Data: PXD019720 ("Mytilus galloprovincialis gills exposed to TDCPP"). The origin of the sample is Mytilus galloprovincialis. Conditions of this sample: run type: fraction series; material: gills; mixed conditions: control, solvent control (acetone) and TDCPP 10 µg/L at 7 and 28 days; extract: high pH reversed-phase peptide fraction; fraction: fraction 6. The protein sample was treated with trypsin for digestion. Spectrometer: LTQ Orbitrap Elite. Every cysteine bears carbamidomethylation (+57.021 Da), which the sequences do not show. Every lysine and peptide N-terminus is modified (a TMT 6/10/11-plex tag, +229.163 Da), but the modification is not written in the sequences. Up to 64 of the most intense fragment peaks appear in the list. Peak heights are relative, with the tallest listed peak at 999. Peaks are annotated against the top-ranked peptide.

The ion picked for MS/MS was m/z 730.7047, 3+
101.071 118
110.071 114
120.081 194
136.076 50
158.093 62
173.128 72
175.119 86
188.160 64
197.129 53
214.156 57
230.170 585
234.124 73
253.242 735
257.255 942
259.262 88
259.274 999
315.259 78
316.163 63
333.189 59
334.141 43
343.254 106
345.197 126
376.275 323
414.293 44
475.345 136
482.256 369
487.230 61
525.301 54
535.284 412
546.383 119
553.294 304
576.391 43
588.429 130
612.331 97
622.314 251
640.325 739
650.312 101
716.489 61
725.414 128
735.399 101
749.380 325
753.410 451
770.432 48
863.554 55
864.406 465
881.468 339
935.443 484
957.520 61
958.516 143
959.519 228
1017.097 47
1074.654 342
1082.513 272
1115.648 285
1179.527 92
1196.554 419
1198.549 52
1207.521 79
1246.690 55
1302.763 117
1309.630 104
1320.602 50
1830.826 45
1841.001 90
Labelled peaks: y1 at 175.12 | y3 at 333.19 | y5 at 535.28 | y6 at 650.31 | y7 at 749.38 | y8 at 864.41 | y9 at 935.44 | y10 at 1082.51 | y11 at 1196.55 | y12 at 1309.63 | b1 at 345.20 | b2 at 482.26 | b3 at 553.29 | b4 at 640.33 | b5 at 753.41 | b6 at 881.47 | y1-NH3 at 158.09 | y3-NH3 at 316.16 | y11-NH3 at 1179.53 | b4-H2O at 622.31 | b5-H2O at 735.40 | a3 at 525.30 | a4 at 612.33 | a5 at 725.41 | internal FAD at 334.14 | Imm-Q at 101.07 | Imm-H at 110.07 | Imm-F at 120.08 | tag ion at 230.17
Shortlist:
* DHASIQINFADVDTTTGR, confident, 99%
PTMs: only the fixed ones
Chemical formula: C90[13C]4H149N26[15N]O33
Theoretical neutral mass: 2189.0916 Da
Matched intensity: 54%
Looks chimeric with: LNKEGDPNFQIVK, charge 3, m/z 730.43; its peaks: y1 at 376.28 | y2 at 475.35 | y3 at 588.43 | y4 at 716.49 | y5 at 863.55 | y7 at 1074.65 | b6 at 1115.65